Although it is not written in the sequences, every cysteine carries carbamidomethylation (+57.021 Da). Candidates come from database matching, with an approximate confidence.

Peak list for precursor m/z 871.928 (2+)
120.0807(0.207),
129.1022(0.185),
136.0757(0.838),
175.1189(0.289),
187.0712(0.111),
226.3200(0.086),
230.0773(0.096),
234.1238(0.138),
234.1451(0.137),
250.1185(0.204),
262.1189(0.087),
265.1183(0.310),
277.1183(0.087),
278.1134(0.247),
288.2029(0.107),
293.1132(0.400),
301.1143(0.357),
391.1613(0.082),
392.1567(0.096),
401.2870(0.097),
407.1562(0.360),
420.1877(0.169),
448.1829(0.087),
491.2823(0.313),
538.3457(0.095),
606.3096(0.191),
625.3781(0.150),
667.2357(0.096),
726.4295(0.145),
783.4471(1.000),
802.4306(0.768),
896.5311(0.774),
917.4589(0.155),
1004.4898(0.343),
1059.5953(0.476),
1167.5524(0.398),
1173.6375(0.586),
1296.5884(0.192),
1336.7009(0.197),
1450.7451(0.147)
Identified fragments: 175.1189 y1, 288.2029 y2, 401.2870 y3, 538.3457 y4, 625.3781 y5, 726.4295 y6, 783.4471 y7, 896.5311 y8, 1059.5953 y9, 1173.6375 y10, 1336.7009 y11, 1450.7451 y12, 293.1132 b2, 407.1562 b3, 667.2357 b5-NH3, 265.1183 a2, 250.1185 int(NY-CO), 278.1134 int(NY), 392.1567 int(NYN), 136.0757 Imm-Y
Match: YENYNYLGTSHLLR (firm, 99%)
Modifications: none
Formula: C79H115N21O24
Intensity explained: 61%
Protein match: Cytochrome b-c1 complex subunit 2, mitochondrial (Uqcrc2, P32551)
Organism: Rattus norvegicus
Order not fixed by the main ion series: Y1-E2
Apparently also in the isolation window: ADNFEYSDPVDGSISK (2+, m/z 872.39): 187.0712 b2, 234.1451 y2, 301.1143 b3, 448.1829 b4, 491.2823 y5, 606.3096 y6, 802.4306 y8, 917.4589 y9, 1004.4898 y10, 1167.5524 y11, 1296.5884 y12

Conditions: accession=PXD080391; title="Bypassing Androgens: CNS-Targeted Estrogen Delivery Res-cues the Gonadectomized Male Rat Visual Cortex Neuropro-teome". Organism of origin: Rattus norvegicus. The proteins were cleaved with trypsin. The instrument in this experiment was Orbitrap Exploris 480.